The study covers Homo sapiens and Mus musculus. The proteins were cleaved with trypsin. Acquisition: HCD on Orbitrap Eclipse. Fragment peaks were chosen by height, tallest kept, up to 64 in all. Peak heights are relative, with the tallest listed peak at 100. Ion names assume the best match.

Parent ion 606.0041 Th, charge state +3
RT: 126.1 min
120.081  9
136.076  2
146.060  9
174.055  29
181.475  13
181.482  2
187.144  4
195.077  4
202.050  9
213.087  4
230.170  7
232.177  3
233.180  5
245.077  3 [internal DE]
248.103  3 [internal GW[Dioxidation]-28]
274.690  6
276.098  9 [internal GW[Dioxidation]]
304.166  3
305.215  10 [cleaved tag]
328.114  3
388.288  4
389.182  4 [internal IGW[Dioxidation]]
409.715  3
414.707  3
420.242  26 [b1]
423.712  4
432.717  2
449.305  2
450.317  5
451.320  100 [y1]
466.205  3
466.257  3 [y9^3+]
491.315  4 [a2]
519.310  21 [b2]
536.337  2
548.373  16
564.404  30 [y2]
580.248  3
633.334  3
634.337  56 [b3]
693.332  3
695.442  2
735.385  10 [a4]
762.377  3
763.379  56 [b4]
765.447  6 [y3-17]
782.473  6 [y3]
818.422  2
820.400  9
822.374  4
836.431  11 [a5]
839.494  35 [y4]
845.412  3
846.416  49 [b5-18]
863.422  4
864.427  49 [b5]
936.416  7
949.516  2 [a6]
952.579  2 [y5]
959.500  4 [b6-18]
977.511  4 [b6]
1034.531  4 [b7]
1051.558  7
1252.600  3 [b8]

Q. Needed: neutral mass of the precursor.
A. The value is 1814.990 Da, the product of (m/z − 1.00728) and 3.

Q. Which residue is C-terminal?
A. Lysine, i.e. K.

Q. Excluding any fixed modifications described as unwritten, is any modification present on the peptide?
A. Yes, the peptide bears a TMTpro tag on the N-terminus, dioxidation on W8 and a TMTpro tag on K10.

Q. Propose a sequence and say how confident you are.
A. {"[TMTpro]-DVDETIGW[Dioxidation]IK[TMTpro]": "90%"}